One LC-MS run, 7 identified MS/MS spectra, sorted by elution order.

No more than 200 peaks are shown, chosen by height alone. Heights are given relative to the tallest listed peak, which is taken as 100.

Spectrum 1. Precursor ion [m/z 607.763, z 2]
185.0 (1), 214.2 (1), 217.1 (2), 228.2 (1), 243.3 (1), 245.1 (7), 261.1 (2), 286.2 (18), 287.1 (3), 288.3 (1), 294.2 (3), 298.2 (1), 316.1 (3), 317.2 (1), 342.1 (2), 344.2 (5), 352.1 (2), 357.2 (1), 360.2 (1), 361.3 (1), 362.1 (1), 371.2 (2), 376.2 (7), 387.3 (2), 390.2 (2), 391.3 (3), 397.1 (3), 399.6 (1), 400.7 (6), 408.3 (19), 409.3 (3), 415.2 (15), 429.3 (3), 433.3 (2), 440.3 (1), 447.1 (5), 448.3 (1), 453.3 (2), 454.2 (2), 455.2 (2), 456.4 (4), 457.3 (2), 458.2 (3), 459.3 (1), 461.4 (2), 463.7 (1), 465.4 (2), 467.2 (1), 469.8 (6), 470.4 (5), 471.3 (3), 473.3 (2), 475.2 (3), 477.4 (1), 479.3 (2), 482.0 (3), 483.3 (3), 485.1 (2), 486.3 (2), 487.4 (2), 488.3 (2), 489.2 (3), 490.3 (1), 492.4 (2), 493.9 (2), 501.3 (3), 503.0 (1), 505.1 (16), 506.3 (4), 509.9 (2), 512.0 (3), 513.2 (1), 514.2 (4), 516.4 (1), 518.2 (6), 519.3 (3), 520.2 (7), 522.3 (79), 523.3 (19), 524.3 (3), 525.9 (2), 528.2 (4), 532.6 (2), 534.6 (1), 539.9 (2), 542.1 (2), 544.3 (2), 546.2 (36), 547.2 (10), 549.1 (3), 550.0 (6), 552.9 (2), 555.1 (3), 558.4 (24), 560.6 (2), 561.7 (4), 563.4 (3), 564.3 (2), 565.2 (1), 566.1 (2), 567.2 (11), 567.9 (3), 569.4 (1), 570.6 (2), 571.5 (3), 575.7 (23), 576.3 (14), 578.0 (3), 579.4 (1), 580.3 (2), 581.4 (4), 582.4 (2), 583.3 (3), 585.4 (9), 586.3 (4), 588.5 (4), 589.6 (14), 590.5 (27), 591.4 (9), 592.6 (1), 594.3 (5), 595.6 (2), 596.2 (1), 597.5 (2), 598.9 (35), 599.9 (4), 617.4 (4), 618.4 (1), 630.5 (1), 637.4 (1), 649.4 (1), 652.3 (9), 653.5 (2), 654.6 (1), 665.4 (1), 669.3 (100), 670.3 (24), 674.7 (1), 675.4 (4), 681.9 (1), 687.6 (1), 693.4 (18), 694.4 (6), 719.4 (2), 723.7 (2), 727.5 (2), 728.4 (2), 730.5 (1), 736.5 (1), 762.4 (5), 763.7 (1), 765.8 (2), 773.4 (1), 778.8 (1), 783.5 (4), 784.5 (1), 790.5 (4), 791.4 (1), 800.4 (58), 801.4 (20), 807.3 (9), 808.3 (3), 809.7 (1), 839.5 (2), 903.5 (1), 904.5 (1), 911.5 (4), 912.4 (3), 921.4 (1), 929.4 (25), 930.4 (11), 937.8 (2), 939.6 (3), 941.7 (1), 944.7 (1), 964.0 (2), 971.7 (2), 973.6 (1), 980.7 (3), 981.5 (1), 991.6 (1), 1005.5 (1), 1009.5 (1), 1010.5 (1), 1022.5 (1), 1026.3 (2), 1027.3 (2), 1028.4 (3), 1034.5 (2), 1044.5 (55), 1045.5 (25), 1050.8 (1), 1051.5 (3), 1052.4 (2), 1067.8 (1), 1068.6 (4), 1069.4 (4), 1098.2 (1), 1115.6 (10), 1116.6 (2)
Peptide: VADEMFNNM(ox)K
Confidence: confident, 99%
Molecular formula: C50H79N13O18S2; Calculated monoisotopic mass: 1213.5107 Da; Cleavages seen: 8 of 9
Identified fragments: 286.2 = b3; 294.2 = y2; 387.3 = a4; 390.2 = y3-H2O; 408.3 = y3; 409.3 = y3 iso1; 415.2 = b4; 522.3 = y4; 523.3 = y4 iso1; 546.2 = b5; 547.2 = b5 iso1; 558.4 = y9 2+; 598.9 = p-H2O 2+; 652.3 = y5-NH3; 669.3 = y5; 670.3 = y5 iso1; 675.4 = b6-H2O; 693.4 = b6; 694.4 = b6 iso1; 800.4 = y6; 801.4 = y6 iso1; 807.3 = b7; 808.3 = b7 iso1; 911.5 = y7-H2O; 929.4 = y7; 930.4 = y7 iso1; 1044.5 = y8; 1045.5 = y8 iso1; 1115.6 = y9; 1116.6 = y9 iso1

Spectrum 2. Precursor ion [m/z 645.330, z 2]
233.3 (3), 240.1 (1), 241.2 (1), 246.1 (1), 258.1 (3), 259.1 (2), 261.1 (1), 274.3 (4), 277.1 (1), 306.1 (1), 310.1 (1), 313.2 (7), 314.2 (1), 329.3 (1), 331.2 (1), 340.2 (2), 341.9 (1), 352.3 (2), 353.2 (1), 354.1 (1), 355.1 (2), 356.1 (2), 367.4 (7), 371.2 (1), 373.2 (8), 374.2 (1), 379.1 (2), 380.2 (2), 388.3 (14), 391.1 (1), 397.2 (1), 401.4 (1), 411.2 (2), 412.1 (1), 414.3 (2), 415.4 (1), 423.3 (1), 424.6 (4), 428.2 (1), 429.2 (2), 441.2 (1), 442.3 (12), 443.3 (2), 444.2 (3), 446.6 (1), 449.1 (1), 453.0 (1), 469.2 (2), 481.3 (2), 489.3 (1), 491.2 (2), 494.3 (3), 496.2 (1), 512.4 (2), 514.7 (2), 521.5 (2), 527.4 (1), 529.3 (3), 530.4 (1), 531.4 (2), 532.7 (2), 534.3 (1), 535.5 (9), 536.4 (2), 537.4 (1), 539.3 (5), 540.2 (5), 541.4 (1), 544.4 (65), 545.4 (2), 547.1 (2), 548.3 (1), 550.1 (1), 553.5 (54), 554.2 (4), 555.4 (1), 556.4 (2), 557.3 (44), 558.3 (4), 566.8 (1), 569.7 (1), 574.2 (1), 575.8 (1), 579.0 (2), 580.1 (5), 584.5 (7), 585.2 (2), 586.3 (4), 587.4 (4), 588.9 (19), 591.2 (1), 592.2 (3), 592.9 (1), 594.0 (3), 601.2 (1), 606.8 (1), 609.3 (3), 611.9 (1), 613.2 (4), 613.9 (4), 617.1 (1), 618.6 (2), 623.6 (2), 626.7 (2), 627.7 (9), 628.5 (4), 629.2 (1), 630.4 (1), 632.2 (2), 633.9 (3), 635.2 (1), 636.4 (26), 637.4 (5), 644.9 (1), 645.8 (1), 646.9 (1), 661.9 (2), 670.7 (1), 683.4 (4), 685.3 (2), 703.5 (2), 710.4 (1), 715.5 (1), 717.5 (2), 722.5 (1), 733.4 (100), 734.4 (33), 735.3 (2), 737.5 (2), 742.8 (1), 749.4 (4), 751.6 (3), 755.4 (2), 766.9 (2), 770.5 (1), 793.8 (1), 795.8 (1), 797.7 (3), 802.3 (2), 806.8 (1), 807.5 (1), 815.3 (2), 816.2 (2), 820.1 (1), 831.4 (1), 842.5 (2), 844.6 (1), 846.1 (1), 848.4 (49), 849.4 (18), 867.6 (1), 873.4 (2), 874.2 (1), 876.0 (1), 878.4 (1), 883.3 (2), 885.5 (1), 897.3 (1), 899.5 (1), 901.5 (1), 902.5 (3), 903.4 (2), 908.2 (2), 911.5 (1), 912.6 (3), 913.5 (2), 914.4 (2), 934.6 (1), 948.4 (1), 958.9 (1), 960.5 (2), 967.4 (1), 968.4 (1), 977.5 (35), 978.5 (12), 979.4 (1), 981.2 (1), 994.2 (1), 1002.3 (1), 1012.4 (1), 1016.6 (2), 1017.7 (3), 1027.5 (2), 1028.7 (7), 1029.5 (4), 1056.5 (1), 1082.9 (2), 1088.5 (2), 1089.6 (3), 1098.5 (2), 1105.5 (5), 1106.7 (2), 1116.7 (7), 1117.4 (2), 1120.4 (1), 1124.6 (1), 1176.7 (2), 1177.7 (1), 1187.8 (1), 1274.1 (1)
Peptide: LAQEDPTFNVR
Confidence: confident, 99%
Molecular formula: C56H88N16O19; Calculated monoisotopic mass: 1288.6412 Da; Cleavages seen: 8 of 10
Identified fragments: 274.3 = y2; 313.2 = b3; 388.3 = y3; 414.3 = a4; 442.3 = b4; 443.3 = b4 iso1; 535.5 = y4; 536.4 = y4 iso1; 539.3 = b5-H2O; 540.2 = b5-NH3; 541.4 = b5-NH3 iso1; 544.4 = y9-H2O 2+; 553.5 = y9 2+; 557.3 = b5; 558.3 = b5 iso1; 588.9 = y10 2+; 733.4 = y6; 734.4 = y6 iso1; 848.4 = y7; 849.4 = y7 iso1; 902.5 = b8; 903.4 = b8 iso1; 960.5 = y8-NH3; 977.5 = y8; 978.5 = y8 iso1; 1088.5 = y9-NH3; 1098.5 = b10-NH3; 1105.5 = y9

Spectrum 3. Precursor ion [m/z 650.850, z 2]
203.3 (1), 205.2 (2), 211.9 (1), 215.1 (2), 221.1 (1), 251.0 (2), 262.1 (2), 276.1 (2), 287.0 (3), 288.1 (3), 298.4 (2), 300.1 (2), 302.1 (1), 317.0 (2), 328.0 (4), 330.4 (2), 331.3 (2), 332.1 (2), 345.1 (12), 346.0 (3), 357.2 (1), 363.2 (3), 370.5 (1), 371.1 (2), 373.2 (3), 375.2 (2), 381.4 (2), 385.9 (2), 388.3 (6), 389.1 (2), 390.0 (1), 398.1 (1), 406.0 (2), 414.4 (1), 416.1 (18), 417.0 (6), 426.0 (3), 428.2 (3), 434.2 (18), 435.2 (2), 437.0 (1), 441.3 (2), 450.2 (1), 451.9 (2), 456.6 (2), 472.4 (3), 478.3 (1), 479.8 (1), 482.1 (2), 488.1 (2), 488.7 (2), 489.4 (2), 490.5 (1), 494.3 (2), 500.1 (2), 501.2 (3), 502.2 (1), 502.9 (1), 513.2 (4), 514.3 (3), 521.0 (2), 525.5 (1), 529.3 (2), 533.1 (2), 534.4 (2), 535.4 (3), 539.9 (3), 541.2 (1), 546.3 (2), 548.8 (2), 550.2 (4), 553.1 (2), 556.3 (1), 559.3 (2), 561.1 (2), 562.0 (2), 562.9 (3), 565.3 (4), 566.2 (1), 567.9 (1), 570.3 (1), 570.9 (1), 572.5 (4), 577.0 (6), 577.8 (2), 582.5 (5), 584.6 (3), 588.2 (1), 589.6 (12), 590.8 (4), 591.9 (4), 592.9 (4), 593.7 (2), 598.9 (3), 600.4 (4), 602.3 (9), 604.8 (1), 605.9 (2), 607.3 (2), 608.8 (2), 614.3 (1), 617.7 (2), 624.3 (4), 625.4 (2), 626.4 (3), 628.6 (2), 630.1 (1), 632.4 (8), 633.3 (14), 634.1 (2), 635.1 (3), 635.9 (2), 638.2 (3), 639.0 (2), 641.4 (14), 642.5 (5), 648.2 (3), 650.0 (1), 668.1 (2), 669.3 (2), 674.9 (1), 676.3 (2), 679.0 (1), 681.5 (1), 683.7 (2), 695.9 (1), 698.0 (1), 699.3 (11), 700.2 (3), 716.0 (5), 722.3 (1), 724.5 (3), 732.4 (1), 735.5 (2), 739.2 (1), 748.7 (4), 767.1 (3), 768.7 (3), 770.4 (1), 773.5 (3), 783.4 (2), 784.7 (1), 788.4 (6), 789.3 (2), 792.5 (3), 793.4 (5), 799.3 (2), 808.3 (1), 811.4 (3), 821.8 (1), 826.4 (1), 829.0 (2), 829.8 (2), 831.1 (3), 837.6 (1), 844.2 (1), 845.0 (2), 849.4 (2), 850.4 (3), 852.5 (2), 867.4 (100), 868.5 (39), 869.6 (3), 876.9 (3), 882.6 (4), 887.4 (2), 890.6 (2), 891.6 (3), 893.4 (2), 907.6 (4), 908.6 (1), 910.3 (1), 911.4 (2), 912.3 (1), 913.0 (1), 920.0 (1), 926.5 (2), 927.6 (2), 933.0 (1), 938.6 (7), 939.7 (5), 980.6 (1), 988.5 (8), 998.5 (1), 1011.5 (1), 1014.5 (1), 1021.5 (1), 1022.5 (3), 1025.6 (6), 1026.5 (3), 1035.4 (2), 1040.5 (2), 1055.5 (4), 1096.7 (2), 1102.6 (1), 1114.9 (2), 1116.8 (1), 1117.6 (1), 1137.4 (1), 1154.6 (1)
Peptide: FGASAPAPLVQDK
Confidence: confident, 99%
Molecular formula: C59H93N15O18; Calculated monoisotopic mass: 1299.6823 Da; Cleavages seen: 4 of 12
Identified fragments: 345.1 = b4-H2O; 363.2 = b4; 416.1 = b5-H2O; 417.0 = b5-H2O iso1; 434.2 = b5; 435.2 = b5 iso1; 602.3 = b7 or y5; 699.3 = b8 or y6; 849.4 = y8-H2O; 850.4 = y8-NH3; 867.4 = y8; 868.5 = y8 iso1; 911.4 = b10; 912.3 = b10 iso1; 938.6 = y9; 939.7 = y9 iso1; 1022.5 = b11-NH3; 1025.6 = y10; 1026.5 = y10 iso1

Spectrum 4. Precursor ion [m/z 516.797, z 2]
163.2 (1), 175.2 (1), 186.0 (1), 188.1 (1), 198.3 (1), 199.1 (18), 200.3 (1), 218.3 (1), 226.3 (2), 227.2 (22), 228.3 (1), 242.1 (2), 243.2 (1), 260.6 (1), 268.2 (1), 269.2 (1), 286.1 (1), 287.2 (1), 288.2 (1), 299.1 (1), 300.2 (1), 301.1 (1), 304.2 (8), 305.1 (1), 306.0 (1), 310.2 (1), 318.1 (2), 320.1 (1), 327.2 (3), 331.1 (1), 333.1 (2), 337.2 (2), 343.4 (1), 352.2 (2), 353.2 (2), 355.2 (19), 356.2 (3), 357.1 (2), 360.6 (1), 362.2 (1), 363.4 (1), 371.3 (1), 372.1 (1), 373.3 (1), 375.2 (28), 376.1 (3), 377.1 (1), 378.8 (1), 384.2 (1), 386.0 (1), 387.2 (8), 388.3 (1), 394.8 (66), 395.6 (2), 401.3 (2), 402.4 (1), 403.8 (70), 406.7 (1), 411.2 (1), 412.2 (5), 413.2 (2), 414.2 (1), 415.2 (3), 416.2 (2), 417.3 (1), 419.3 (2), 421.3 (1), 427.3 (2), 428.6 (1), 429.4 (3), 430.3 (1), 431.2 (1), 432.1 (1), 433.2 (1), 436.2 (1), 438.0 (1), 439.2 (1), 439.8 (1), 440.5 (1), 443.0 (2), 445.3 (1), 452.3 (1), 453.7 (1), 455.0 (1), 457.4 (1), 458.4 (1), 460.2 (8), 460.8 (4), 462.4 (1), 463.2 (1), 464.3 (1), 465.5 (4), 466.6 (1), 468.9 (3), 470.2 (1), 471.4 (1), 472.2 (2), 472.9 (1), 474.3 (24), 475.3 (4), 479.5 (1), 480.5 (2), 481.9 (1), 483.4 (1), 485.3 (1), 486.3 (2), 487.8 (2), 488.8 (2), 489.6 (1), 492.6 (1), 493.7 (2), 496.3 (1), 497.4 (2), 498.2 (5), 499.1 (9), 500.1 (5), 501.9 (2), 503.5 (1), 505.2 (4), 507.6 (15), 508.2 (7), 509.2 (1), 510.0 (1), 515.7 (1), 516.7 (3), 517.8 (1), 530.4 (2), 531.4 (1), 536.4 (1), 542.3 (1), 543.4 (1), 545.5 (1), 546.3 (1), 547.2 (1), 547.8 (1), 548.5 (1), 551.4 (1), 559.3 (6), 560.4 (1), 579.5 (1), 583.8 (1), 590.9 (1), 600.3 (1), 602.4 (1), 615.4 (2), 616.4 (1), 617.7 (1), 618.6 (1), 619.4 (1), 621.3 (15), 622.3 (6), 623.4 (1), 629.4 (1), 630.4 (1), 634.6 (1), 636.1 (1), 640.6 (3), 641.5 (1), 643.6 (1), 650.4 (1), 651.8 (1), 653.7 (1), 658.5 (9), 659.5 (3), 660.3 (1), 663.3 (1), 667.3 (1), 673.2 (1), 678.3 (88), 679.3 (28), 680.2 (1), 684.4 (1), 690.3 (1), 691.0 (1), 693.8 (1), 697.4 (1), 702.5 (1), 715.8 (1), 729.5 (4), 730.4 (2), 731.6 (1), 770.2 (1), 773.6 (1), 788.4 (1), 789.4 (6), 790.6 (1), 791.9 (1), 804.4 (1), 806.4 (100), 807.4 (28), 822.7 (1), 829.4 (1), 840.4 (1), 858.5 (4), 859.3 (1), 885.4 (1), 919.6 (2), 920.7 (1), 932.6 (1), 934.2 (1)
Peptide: LLQGFVAER
Confidence: confident, 99%
Molecular formula: C47H77N13O13; Calculated monoisotopic mass: 1031.5764 Da; Cleavages seen: 8 of 8
Identified fragments: 199.1 = a2; 227.2 = b2; 304.2 = y2; 327.2 = a3; 337.2 = b3-H2O; 355.2 = b3; 356.2 = b3 iso1; 375.2 = y3; 376.1 = y3 iso1; 394.8 = y7-H2O 2+; 403.8 = y7 2+; 412.2 = b4; 413.2 = b4 iso1; 460.2 = y8 2+; 474.3 = y4; 475.3 = y4 iso1; 507.6 = p-H2O 2+; 559.3 = b5; 560.4 = b5 iso1; 621.3 = y5; 622.3 = y5 iso1; 658.5 = b6; 659.5 = b6 iso1; 678.3 = y6; 679.3 = y6 iso1; 729.5 = b7; 730.4 = b7 iso1; 789.4 = y7-NH3; 790.6 = y7-NH3 iso1; 806.4 = y7; 807.4 = y7 iso1; 858.5 = b8; 859.3 = b8 iso1; 919.6 = y8; 920.7 = y8 iso1

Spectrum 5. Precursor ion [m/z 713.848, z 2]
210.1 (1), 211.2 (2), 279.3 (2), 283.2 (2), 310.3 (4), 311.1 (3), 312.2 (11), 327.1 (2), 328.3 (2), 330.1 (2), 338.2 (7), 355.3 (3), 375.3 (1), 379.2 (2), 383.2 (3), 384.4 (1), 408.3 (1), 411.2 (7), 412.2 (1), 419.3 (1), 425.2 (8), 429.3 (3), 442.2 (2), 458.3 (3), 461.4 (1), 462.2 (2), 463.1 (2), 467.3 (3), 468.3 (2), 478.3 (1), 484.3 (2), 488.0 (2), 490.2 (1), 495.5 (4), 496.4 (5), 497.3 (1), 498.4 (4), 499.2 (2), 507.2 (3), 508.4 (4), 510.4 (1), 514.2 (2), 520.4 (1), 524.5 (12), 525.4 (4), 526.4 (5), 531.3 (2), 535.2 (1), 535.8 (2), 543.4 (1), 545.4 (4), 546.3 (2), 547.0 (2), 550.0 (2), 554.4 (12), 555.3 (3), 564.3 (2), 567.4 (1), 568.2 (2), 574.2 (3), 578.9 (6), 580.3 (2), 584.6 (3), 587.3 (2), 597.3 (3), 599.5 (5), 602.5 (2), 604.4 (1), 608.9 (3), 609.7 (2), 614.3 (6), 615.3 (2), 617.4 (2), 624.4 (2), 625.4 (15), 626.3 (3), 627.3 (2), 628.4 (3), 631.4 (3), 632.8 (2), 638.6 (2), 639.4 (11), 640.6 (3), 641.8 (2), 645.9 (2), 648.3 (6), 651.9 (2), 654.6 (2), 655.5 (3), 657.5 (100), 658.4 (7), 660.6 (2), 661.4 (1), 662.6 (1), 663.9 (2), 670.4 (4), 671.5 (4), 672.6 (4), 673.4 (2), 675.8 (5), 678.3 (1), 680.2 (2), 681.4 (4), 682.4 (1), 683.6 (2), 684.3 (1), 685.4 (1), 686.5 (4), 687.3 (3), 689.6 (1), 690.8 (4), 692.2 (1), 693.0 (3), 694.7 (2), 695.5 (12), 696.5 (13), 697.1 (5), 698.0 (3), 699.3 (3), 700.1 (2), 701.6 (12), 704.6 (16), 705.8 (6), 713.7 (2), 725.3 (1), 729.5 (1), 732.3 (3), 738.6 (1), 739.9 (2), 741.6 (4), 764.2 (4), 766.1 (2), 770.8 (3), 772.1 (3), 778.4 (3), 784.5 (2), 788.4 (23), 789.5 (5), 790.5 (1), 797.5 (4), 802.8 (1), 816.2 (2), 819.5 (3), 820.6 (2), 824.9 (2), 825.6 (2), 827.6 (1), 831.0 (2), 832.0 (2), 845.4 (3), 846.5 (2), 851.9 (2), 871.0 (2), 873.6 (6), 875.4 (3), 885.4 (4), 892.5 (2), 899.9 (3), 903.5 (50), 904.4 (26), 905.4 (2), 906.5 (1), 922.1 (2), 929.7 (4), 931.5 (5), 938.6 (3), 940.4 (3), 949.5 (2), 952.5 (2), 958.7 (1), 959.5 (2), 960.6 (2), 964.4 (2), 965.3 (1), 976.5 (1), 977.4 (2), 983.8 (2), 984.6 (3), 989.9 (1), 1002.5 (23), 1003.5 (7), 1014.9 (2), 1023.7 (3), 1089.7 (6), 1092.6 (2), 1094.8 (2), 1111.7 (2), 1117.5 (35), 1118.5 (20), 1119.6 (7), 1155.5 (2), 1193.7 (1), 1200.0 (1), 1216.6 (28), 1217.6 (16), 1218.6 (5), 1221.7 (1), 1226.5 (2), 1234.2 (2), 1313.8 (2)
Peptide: LPVDVDYASEYR
Confidence: confident, 99%
Molecular formula: C64H95N15O22; Calculated monoisotopic mass: 1425.6776 Da; Cleavages seen: 10 of 11
Identified fragments: 310.3 = b3; 338.2 = y2; 425.2 = b4; 467.3 = y3; 496.4 = a5; 524.5 = b5; 525.4 = b5 iso1; 554.4 = y4; 555.3 = y4 iso1; 625.4 = y5; 626.3 = y5 iso1; 639.4 = b6; 657.5 = y11 2+; 704.6 = p-H2O 2+; 788.4 = y6; 789.5 = y6 iso1; 885.4 = y7-H2O; 903.5 = y7; 904.4 = y7 iso1; 1002.5 = y8; 1003.5 = y8 iso1; 1117.5 = y9; 1118.5 = y9 iso1; 1216.6 = y10; 1217.6 = y10 iso1

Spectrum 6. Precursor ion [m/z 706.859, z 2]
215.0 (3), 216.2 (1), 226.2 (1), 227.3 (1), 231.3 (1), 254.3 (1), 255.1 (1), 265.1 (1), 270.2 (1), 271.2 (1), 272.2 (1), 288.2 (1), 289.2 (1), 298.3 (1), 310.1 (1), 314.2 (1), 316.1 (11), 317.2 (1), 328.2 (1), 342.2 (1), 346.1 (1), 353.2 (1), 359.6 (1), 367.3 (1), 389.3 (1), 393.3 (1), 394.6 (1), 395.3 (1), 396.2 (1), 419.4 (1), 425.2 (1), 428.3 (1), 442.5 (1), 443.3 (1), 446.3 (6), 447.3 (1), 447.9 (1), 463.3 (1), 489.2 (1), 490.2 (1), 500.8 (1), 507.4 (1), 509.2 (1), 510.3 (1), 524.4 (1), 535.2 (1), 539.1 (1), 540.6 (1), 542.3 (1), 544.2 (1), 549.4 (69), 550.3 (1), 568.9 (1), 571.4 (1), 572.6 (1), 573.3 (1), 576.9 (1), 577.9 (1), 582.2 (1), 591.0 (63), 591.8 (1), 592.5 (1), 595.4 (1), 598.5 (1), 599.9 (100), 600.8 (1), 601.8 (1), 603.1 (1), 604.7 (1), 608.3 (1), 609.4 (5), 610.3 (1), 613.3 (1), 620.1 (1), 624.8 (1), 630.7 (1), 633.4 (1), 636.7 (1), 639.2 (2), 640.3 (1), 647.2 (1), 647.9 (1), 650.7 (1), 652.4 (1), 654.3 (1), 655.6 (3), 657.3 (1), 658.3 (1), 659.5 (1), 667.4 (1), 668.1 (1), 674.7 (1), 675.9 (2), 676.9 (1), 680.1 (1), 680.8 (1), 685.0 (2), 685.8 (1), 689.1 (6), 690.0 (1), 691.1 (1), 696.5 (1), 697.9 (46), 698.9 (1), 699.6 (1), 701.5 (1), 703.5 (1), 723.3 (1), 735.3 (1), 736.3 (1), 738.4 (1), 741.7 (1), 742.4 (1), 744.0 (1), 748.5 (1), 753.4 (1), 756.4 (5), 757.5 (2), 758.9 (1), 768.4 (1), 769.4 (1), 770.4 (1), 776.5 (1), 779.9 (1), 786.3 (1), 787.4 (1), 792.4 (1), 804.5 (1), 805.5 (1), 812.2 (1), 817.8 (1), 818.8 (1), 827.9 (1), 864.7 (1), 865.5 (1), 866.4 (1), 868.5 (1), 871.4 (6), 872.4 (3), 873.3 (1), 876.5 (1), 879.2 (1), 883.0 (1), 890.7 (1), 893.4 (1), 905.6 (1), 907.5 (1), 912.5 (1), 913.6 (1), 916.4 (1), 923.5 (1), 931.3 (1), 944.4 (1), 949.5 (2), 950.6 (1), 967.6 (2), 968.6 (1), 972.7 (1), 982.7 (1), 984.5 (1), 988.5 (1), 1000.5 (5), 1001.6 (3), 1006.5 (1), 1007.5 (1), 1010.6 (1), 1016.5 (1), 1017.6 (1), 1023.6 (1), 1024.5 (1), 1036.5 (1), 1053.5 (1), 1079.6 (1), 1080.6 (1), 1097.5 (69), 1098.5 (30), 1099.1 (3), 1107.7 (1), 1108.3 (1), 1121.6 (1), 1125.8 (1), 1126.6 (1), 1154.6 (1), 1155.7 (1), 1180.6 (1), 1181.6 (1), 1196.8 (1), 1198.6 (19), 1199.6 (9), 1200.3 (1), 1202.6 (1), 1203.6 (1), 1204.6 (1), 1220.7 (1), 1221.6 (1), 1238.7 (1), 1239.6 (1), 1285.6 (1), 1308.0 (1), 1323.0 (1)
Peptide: TLTPEDFYGTIR
Confidence: confident, 99%
Molecular formula: C64H97N15O21; Calculated monoisotopic mass: 1411.6983 Da; Cleavages seen: 7 of 11
Identified fragments: 215.0 = b2; 316.1 = b3; 446.3 = y4; 447.3 = y4 iso1; 549.4 = y9 2+; 591.0 = y10-H2O 2+; 599.9 = y10 2+; 609.4 = y5; 610.3 = y5 iso1; 697.9 = p-H2O 2+; 756.4 = y6; 757.5 = y6 iso1; 871.4 = y7; 872.4 = y7 iso1; 949.5 = b8-H2O; 950.6 = b8-H2O iso1; 967.6 = b8; 968.6 = b8 iso1; 1000.5 = y8; 1001.6 = y8 iso1; 1097.5 = y9; 1098.5 = y9 iso1; 1198.6 = y10; 1199.6 = y10 iso1

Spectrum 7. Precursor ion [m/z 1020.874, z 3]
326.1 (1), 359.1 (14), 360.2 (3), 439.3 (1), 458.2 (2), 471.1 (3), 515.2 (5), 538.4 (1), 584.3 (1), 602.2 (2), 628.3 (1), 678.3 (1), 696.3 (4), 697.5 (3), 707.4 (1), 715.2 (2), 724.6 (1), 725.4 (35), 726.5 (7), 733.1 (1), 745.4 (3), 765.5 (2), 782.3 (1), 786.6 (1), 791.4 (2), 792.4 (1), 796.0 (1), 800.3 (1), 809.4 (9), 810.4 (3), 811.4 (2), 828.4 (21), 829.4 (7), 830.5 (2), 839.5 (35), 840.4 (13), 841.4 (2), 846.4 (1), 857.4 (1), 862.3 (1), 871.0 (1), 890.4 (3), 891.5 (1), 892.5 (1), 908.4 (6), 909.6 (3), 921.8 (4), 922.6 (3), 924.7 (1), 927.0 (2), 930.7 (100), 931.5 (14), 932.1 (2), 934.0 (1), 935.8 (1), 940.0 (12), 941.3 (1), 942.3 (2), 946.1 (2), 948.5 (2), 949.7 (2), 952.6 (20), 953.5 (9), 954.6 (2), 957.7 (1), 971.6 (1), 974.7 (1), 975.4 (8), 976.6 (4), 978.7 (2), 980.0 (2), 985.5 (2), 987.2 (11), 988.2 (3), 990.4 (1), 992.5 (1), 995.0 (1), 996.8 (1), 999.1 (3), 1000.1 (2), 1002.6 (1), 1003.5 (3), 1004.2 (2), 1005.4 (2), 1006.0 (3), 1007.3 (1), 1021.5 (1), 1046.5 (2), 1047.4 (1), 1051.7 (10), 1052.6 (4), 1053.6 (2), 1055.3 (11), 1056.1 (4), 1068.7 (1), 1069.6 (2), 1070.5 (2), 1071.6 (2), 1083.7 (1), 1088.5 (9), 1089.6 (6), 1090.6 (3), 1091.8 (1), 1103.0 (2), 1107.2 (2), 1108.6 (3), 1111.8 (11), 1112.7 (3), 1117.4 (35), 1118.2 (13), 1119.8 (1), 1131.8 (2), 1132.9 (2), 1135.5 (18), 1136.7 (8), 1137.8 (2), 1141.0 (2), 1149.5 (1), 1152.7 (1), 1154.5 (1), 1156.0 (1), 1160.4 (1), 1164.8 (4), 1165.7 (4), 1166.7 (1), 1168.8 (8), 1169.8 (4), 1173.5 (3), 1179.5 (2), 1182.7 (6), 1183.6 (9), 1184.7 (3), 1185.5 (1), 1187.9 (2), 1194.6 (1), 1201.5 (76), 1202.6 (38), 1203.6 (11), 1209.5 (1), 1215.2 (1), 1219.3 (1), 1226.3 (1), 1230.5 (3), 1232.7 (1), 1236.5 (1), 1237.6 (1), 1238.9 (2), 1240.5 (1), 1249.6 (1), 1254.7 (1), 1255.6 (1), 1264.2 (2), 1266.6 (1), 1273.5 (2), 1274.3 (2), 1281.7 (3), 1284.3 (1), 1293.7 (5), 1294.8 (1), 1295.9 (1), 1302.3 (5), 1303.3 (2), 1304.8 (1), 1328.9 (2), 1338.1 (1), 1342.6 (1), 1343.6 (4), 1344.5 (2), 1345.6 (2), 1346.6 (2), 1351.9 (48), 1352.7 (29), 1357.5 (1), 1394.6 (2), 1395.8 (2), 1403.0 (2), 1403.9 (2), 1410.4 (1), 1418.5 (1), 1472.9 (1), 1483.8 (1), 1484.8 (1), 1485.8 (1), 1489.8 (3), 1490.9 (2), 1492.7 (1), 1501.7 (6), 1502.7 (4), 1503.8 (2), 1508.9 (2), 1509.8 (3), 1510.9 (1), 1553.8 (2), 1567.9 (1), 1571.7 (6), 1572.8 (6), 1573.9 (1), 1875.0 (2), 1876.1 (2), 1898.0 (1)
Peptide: ILPEEDMPYLPDGTPVEIVLNPLGVPSR
Confidence: confident, 99%
Molecular formula: C139H222N32O43S; Calculated monoisotopic mass: 3059.5889 Da; Cleavages seen: 14 of 27
Identified fragments: 359.1 = y3; 360.2 = y3 iso1; 458.2 = y4; 515.2 = y5; 725.4 = y7; 726.5 = y7 iso1; 745.4 = y14 2+; 828.4 = b7; 829.4 = b7 iso1; 839.5 = y8; 840.4 = y8 iso1; 930.7 = y18 2+; 940.0 = b17-H2O 2+; 952.6 = y9; 953.5 = y9 iso1; 987.2 = y19 2+; 1005.4 = b18 2+; 1051.7 = y10; 1052.6 = y10 iso1; 1055.3 = b19 2+; 1088.5 = b9; 1089.6 = b9 iso1; 1111.8 = b20 2+; 1117.4 = y21 2+; 1164.8 = y11; 1165.7 = y11 iso1; 1168.8 = b21 2+; 1182.7 = y22 2+; 1183.6 = b10-H2O; 1184.7 = b10-H2O iso1; 1201.5 = b10; 1202.6 = b10 iso1; 1293.7 = y12; 1294.8 = y12 iso1; 1302.3 = b24 2+; 1351.9 = b25 2+; 1489.8 = y14; 1490.9 = y14 iso1; 1571.7 = b14; 1572.8 = b14 iso1

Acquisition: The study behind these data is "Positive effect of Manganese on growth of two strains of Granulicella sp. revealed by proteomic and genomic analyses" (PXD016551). Material from Granulicella sp. was analysed. Sample conditions: strain: WH15; genome: CP042596; material: cells (cytosolic protein extract); time: day 4 of growth; medium: PSYL5 medium. Digestion of the proteins employed trypsin. Recorded with CID fragmentation (instrument: LTQ Orbitrap Velos). Fragment masses are of low resolution, good to about 0.5 m/z.